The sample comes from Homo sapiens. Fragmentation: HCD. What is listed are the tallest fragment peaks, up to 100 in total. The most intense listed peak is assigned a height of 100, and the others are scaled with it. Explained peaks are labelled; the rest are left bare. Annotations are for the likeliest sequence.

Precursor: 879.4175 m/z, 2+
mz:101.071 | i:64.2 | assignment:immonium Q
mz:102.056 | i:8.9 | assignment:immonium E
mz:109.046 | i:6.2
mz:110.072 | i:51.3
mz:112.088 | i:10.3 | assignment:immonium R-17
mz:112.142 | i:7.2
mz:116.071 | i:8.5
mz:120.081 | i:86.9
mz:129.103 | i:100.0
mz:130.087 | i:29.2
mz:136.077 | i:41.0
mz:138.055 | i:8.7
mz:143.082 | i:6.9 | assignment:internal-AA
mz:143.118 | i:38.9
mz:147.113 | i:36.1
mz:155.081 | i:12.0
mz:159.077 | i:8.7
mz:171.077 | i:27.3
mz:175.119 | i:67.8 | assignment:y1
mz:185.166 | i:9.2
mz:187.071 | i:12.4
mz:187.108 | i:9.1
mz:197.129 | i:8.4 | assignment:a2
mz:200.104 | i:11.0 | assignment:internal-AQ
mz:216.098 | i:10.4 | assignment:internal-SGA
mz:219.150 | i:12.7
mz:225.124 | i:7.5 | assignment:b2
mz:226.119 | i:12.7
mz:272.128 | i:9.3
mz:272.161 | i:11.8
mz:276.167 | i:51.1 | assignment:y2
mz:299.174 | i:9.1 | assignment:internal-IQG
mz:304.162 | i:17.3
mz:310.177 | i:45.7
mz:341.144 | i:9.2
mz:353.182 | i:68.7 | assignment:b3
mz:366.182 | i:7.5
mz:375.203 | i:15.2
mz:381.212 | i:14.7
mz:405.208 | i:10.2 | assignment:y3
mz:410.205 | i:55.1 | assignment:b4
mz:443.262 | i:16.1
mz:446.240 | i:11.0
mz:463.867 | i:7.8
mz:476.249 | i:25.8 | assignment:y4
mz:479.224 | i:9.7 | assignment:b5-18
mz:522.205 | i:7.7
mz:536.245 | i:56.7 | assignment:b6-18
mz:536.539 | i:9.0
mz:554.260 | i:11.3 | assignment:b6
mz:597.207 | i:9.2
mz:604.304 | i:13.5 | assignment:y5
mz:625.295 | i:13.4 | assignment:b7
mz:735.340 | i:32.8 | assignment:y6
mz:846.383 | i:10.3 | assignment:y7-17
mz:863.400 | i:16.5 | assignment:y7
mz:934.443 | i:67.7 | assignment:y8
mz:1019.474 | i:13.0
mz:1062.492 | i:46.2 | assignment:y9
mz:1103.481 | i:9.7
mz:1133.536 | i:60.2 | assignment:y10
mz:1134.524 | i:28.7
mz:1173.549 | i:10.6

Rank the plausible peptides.
(-17.03)-QIQGSGAAQAQMQAETR (confidence 99%)